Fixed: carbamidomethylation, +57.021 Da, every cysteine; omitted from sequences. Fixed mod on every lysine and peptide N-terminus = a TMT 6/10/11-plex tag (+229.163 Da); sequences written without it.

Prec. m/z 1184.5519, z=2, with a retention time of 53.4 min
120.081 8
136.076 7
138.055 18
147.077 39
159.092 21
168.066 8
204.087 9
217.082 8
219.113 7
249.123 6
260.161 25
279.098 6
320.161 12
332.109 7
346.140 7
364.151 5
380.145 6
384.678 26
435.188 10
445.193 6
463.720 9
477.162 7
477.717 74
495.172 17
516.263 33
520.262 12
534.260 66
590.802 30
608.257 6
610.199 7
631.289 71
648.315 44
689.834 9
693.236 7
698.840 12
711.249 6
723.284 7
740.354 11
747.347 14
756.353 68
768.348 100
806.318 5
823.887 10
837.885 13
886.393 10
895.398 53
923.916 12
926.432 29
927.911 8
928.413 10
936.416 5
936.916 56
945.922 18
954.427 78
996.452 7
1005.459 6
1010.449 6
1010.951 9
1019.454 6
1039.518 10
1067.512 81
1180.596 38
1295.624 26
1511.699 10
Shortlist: {"GNDDHWIIDTDYDTFALQ": "99%"}
PTMs: only the fixed ones; Elemental formula: C103[13C]4H151N24[15N]O36; Calculated mass: 2367.0858 Da; Error: +1.5 ppm; Backbone bonds with an ion: 15 of 17; Specificity: one end was not made by the enzyme; Residues the ladder does not order: G1-D3
Annotation:
120.081 8 immonium F
136.076 7 immonium Y
138.055 18 unknown
147.077 39 y1
159.092 21 immonium W
168.066 8 unknown
204.087 9 unknown
217.082 8 DT internal
219.113 7 FA internal
249.123 6 TF internal
260.161 25 y2
279.098 6 DY internal
320.161 12 TFA internal
332.109 7 DTD internal
346.140 7 DTF-H2O internal
364.151 5 DTF internal
380.145 6 TDY internal
384.678 26 unknown
435.188 10 DTFA internal
445.193 6 IDTD internal
463.720 9 unknown
477.162 7 unknown
477.717 74 unknown
495.172 17 DTDY internal
516.263 33 b3
520.262 12 unknown
534.260 66 unknown
590.802 30 unknown
608.257 6 unknown
610.199 7 unknown
631.289 71 b4
648.315 44 b9(2+)
689.834 9 b10-H2O(2+)
693.236 7 unknown
698.840 12 b10(2+)
711.249 6 unknown
723.284 7 unknown
740.354 11 a5
747.347 14 b11-H2O(2+)
756.353 68 b11(2+)
768.348 100 b5
806.318 5 unknown
823.887 10 unknown
837.885 13 b12(2+)
886.393 10 b13-H2O(2+)
895.398 53 b13(2+)
923.916 12 unknown
926.432 29 a6
927.911 8 unknown
928.413 10 unknown
936.416 5 b6-H2O
936.916 56 b14-H2O(2+)
945.922 18 b14(2+)
954.427 78 b6
996.452 7 unknown
1005.459 6 unknown
1010.449 6 b15-H2O(2+)
1010.951 9 b15-NH3(2+)
1019.454 6 b15(2+)
1039.518 10 a7
1067.512 81 b7
1180.596 38 b8
1295.624 26 b9
1511.699 10 b11

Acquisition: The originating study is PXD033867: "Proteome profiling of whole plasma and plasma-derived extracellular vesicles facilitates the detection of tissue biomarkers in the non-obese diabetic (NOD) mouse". Organism: Mus musculus. Sample details: strain: NOD; fraction: HiRIEF fraction 01. The peptides come from proteins digested with trypsin. Fragment spectra were generated by HCD and measured on Q Exactive HF.